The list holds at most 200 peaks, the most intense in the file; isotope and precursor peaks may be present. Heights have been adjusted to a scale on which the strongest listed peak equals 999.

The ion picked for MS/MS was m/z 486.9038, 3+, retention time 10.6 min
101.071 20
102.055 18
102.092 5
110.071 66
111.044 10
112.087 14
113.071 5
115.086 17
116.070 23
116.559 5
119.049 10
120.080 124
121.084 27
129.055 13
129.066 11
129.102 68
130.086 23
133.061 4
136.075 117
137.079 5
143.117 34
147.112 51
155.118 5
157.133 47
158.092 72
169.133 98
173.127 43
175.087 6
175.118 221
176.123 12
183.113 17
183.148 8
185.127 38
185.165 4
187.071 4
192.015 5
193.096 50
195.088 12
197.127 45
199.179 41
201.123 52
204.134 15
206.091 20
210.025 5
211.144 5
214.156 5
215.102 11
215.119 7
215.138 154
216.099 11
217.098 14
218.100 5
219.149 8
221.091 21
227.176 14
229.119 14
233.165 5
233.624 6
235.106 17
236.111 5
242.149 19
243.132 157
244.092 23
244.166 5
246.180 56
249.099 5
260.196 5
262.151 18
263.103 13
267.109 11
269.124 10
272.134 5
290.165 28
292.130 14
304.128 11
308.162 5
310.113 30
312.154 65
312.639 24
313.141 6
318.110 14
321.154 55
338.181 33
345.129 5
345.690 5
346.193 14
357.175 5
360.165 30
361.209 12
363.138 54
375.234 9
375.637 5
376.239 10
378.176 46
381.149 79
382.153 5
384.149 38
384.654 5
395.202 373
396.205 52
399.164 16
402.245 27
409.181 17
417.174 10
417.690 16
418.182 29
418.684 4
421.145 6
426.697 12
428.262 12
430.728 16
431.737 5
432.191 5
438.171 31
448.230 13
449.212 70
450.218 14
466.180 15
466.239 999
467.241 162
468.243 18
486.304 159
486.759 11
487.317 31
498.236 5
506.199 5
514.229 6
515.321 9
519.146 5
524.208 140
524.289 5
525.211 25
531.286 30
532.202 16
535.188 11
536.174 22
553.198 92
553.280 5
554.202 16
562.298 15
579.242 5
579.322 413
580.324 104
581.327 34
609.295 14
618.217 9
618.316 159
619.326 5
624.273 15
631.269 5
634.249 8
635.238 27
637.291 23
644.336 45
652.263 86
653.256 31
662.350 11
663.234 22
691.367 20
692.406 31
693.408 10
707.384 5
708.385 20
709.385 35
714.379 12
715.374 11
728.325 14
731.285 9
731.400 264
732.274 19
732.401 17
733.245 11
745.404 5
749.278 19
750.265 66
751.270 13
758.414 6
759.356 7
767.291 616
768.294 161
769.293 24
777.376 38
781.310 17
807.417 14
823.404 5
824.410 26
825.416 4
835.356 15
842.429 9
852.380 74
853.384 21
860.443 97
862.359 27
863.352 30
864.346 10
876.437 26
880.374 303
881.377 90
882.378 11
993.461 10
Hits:
  NEHGDVDIIAGYR: 0.99
PTMs: none | Theoretical neutral mass: 1457.6899 Da | Error: -0.2 ppm | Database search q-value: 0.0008
Assignments:
175.118	y_1
338.181	y_2
395.202	y_3
466.239	y_4
233.624	y_4^2+
579.322	y_5
290.165	y_5^2+
692.406	y_6
244.092	b_2
381.149	b_3
438.171	b_4
553.198	b_5
652.263	b_6
767.291	b_7
384.149	b_7^2+
880.374	b_8
993.461	b_9
158.092	y_1-NH3
321.154	y_2-NH3
378.176	y_3-NH3
448.230	y_4-H2O
449.212	y_4-NH3
562.298	y_5-NH3
363.138	b_3-H2O
421.145	b_4-NH3
535.188	b_5-H2O
536.174	b_5-NH3
634.249	b_6-H2O
635.238	b_6-NH3
749.278	b_7-H2O
750.265	b_7-NH3
375.637	b_7-NH3^2+
862.359	b_8-H2O
863.352	b_8-NH3
216.099	a_2
624.273	a_6
852.380	a_8
101.071	int. AG-CO
129.066	int. AG
157.133	int. IA-CO
185.127	int. IA
193.096	int. GY-CO
195.088	int. HG
199.179	int. II-CO
201.123	int. DI-CO
215.102	int. DV
221.091	int. GY
227.176	int. II
229.119	int. DI
242.149	int. IAG
249.099	int. EH-H2O
267.109	int. EH
292.130	int. AGY
310.113	int. HGD
409.181	int. HGDV
102.055	E immonium
110.071	H immonium
112.087	R-NH3 immonium
136.075	Y immonium
137.079	Y immonium M+1
176.123	y_1 M+1
382.153	b_3 M+1
384.654	b_7^2+ M+1
396.205	y_3 M+1
450.218	y_4-NH3 M+1
467.241	y_4 M+1
468.243	y_4 M+2
554.202	b_5 M+1
580.324	y_5 M+1
581.327	y_5 M+2
693.408	y_6 M+1
751.270	b_7-NH3 M+1
768.294	b_7 M+1
769.293	b_7 M+2
853.384	a_8 M+1
881.377	b_8 M+1
882.378	b_8 M+2

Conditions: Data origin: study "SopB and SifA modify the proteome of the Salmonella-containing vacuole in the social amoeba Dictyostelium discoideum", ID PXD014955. Organisms in this study: Dictyostelium discoideum and Salmonella enterica subsp. enterica serovar Typhimurium str. 14028S. Conditions of this sample: fraction: gel slice 5. Protein cleavage by trypsin. Acquisition: HCD on Q Exactive.